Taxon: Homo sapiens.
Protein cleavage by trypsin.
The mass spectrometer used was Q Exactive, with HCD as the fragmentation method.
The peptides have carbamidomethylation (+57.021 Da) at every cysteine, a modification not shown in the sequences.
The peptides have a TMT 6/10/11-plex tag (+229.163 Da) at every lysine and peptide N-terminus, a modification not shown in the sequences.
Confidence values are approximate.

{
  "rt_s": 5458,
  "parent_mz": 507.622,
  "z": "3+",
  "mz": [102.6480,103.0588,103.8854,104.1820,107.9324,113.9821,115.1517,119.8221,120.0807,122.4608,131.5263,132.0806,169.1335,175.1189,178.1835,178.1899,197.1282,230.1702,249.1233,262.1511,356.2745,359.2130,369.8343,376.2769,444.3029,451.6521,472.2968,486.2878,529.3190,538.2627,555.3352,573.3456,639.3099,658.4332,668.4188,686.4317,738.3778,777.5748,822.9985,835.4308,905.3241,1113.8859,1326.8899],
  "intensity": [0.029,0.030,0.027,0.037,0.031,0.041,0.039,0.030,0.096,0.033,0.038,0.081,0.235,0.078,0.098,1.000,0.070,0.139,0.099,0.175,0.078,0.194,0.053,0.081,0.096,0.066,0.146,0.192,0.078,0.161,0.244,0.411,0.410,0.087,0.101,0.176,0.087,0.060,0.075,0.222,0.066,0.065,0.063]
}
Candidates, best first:
#1 EITIPVTFESR (confidence 99%)
PTMs: only the fixed ones
Calculated monoisotopic mass: 1519.8449 Da
Bonds covered: 9 of 10
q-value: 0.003
Taxon: Homo sapiens
Neutral mass: 1519.844 Da
Order not shown by the fragments: F8-E9
Identified fragments: F immonium at 120.0807 | internal PV-CO at 169.1335 | y1 at 175.1189 | internal PV at 197.1282 | tag ion at 230.1702 | internal TF at 249.1233 | y2 at 262.1511 | b1 at 359.2130 | a2 at 444.3029 | b2 at 472.2968 | y4 at 538.2627 | b3-H2O at 555.3352 | b3 at 573.3456 | y5 at 639.3099 | a4 at 658.4332 | b4-H2O at 668.4188 | b4 at 686.4317 | y6 at 738.3778 | y7 at 835.4308